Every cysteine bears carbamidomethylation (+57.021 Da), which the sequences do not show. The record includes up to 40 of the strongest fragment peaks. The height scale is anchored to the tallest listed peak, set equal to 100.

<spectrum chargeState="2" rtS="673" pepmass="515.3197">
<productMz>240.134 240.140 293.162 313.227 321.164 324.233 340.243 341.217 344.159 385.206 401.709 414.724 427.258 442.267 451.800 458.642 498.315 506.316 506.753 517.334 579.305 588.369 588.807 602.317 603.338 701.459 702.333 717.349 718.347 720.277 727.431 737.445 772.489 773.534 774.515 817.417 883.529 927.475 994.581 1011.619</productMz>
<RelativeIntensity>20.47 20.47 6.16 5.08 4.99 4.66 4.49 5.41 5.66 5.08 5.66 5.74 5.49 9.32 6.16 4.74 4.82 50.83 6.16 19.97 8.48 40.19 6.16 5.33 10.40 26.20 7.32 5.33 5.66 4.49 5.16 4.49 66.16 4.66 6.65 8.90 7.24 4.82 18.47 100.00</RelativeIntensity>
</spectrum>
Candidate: EKALAELKK
Confidence: 0.99
PTMs: none | Molecular formula: C46H84N12O14 | Precursor mass error: +1.8 ppm | Matched intensity: 46% | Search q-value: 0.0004 | Protein's organism: Brucella abortus | Order not shown by the fragments: E1-K2, E6-K8
Annotation: 772.489 y7, 506.316 parent-H2O 2+, 588.369 y5, 701.459 y6, 240.134 b2-H2O, 517.334 y4, 442.267 b4, 883.529 b8, 427.258 LAEL internal, 385.206 ALAE internal

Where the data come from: organism=Brucella abortus. Sample details: material: cell lysate; extract: Strep-tag affinity pull-down of MpcA (MagStrep XT beads). Proteolytic enzyme: trypsin. MS instrument: timsTOF Pro.